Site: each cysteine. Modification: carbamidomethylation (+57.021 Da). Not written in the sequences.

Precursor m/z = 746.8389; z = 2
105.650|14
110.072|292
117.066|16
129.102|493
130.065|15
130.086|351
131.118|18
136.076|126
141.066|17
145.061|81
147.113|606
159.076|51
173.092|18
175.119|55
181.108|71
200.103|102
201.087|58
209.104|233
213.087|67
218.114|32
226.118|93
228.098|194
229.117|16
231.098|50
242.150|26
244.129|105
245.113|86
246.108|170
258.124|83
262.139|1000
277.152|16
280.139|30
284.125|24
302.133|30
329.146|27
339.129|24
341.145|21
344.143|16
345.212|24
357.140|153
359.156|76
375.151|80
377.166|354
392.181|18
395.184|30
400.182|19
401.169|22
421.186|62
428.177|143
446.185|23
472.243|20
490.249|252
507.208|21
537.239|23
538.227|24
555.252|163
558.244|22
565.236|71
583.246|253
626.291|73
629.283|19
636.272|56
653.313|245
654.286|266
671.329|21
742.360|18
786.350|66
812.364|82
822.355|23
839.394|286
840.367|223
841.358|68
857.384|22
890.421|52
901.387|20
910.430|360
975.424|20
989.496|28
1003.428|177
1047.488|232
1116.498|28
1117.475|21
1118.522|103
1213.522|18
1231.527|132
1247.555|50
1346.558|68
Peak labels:
y1	147.113
y2	262.139
y3	377.166
y4	490.249
y5	653.313
y6	839.394
y7	910.430
y8	1047.488
y9	1118.522
b2	145.061
b3	246.108
b4	375.151
b5	446.185
b6	583.246
b7	654.286
b8	840.367
b9	1003.428
b11	1231.527
b12	1346.558
y1-H2O	129.102
y1-NH3	130.086
y2-H2O	244.129
y2-NH3	245.113
y3-H2O	359.156
y4-H2O	472.243
b3-H2O	228.098
b4-H2O	357.140
b5-H2O	428.177
b6-H2O	565.236
b7-H2O	636.272
b8-H2O	822.355
b11-H2O	1213.522
a2	117.066
a3	218.114
a6	555.252
a7	626.291
a8	812.364
a9	975.424
GT-H2O internal	141.066
GT internal	159.076
EA-CO internal	173.092
AH-CO internal	181.108
EA internal	201.087
AH internal	209.104
TE-H2O internal	213.087
LD internal	229.117
TE internal	231.098
AW internal	258.124
YL internal	277.152
AHA internal	280.139
TEA-H2O internal	284.125
TEA internal	302.133
LDD internal	344.143
YLD internal	392.181
HAW internal	395.184
AWY internal	421.186
YLDD internal	507.208
HAWY internal	558.244
imm(H)	110.072
imm(Y)	136.076
Peptide call: SGTEAHAWYLDDK
Assignment confidence: almost certain
Modifications: none | Theoretical neutral mass: 1491.6630 Da | Intensity explained: 90% | Protein: Fe(3+) dicitrate transport protein FecA (fecA, P13036) | Species: Escherichia coli | Precursor neutral mass: 1491.663 Da | Order not shown by the fragments: S1-G2

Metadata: The material is from Escherichia coli. SLS lysis with heat and sonication, reduction, alkylation, trypsin digestion, C18 cleanup; pooled peptides split into 6 high-pH fractions for library; nanoLC C18 on Q Exactive Plus, DDA top10 for library, DIA 19 windows for samples. Experimental condition: run type: fraction series; material: cells; pool: peptides of all growth temperatures (37°C and 42°C); extract: high pH reversed-phase peptide fraction. The peptides come from proteins digested with trypsin.